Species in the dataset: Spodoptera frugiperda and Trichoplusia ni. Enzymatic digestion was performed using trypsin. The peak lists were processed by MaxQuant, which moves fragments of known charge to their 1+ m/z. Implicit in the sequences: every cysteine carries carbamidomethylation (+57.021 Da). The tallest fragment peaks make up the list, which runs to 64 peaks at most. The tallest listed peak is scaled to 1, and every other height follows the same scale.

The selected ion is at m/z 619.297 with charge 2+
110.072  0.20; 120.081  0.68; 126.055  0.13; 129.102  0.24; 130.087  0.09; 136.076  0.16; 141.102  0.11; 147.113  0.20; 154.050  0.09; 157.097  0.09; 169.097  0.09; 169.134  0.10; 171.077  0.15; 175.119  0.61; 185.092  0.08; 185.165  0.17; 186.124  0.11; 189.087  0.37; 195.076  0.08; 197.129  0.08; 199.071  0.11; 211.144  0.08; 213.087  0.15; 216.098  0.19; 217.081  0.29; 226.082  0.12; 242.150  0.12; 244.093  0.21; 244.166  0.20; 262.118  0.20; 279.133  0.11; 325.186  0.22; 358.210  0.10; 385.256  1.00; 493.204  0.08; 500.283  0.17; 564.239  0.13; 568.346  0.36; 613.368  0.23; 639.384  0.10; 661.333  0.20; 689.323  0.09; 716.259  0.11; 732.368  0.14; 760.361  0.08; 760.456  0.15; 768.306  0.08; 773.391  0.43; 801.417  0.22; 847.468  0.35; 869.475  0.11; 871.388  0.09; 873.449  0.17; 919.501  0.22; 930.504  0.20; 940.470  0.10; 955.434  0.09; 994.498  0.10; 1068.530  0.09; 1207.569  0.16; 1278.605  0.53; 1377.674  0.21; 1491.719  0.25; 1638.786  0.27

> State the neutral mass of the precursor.
Using (m/z − 1.00728) × 2, the mass is 1236.579 Da.

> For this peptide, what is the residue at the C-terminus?
Arginine [R].

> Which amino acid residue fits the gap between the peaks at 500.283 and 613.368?
The spacing comes out at 113.085. That corresponds to leucine or isoleucine (L/I), residue mass 113.084.

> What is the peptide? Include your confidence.
1. NEM[+15.9949]SFIDPIR (prob. 0.99)

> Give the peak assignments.
mz,ion
175.119,y1+ +R
385.256,y3+ +PI
500.283,y4+ +D
613.368,y5+ +I
847.468,y7+ +SF
994.498,y8+ +M[+15.9949]
244.093,b2+ +NE
930.504,y8-CH4SO+
226.082,b2-H2O+
216.098,a2+
120.081,imm(F)

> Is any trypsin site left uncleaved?
Zero missed sites.

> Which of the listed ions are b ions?
b2.

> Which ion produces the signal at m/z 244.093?
For m/z 244.093, the assignment is b2+: the first 2 residues (NE), charge 1+.